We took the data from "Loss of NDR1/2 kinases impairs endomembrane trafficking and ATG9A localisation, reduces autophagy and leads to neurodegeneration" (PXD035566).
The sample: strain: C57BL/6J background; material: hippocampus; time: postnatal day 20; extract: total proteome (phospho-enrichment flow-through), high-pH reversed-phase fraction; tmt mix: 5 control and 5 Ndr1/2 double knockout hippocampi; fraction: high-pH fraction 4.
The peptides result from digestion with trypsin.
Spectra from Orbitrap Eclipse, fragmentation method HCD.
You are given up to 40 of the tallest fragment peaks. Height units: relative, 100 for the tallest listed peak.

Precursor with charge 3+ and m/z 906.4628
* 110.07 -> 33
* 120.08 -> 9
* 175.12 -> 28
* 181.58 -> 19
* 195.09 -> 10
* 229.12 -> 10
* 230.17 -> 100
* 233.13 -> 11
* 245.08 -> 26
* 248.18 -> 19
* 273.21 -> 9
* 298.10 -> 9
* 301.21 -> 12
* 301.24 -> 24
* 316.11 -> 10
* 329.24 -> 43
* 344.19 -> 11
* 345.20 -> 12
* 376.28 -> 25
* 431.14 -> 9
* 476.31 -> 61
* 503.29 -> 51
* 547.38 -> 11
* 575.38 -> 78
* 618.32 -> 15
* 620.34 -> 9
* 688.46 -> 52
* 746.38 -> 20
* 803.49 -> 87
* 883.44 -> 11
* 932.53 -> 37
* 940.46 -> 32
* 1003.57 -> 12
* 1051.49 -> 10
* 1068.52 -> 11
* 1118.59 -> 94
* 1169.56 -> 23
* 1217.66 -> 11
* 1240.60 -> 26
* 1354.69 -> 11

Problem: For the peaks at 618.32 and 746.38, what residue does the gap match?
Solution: For a gap of 128.06, the match is glutamine (Q), with residue mass 128.06.

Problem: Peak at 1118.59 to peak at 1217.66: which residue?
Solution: The step is 99.07; valine (V) has residue mass 99.07 and matches it.

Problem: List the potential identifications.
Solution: {"[TMT6plex]-VFVLDEADVM[Oxidation]IATQGHQDQSIR": 0.99}

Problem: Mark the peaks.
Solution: {"immonium H": 110.07, "immonium F": 120.08, "y1": 175.12, "GH internal": 195.09, "LD internal": 229.12, "cleaved tag": 230.17, "DE internal": 245.08, "DEA-H2O internal": 298.10, "a1": 301.24, "DEA internal": 316.11, "b1": 329.24, "DEAD internal": 431.14, "b2": 476.31, "y4": 503.29, "a3": 547.38, "b3": 575.38, "y5": 618.32, "b4": 688.46, "y6": 746.38, "b5": 803.49, "y7": 883.44, "b6": 932.53, "y8": 940.46, "b7": 1003.57, "y9-NH3": 1051.49, "y9": 1068.52, "b8": 1118.59, "y10": 1169.56, "b9": 1217.66, "y11": 1240.60}

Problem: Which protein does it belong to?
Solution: ATP-dependent RNA helicase DDX19A (Ddx19a, Q61655), residues 237 to 258; number of other genes with the same peptide: 1.